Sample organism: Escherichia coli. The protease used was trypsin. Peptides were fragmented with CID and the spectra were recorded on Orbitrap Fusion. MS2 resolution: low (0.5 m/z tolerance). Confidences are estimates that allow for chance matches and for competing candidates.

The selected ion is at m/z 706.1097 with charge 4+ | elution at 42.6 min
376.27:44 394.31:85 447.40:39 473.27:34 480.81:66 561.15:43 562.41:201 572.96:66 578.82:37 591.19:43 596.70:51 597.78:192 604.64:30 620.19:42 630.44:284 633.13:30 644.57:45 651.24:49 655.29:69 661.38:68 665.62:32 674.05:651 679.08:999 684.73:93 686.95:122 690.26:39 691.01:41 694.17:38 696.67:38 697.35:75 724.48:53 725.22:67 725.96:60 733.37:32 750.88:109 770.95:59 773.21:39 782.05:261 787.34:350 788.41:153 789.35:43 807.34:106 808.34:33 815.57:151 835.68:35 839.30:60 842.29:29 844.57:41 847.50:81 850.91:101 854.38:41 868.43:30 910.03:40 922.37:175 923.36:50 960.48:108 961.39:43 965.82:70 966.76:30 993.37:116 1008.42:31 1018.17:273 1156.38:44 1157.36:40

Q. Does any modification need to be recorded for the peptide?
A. Yes, the peptide carries a TMT 6/10/11-plex tag on K16.

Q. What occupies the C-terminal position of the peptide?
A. R = arginine.

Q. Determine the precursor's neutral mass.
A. In daltons, 2820.410, from (m/z − 1.00728) × 4.

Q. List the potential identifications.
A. LDHEPSAEEIAEQLDK[TMT6plex]PVDDVSR
Confidence in the match: high

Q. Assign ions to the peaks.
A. y5 591.19 | y6 690.26 | y7 787.34 | y7^2+ 394.31 | y9^2+ 630.44 | y10^2+ 686.95 | y11^2+ 750.88 | y12^2+ 815.57 | y13^2+ 850.91 | b9 1008.42 | b14^2+ 782.05 | b16^2+ 1018.17 | b16^3+ or b6 679.08 | y7 M+1 788.41

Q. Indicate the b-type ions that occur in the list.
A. b9, b14 and b16.

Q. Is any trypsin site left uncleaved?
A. Missed cleavages: none.

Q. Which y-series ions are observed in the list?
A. y5, y6, y7, y9, y10, y11, y12 and y13.

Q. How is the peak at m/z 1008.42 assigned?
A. The annotation at m/z 1008.42 is b9, which stands for the first 9 residues (LDHEPSAEE), charge 1+.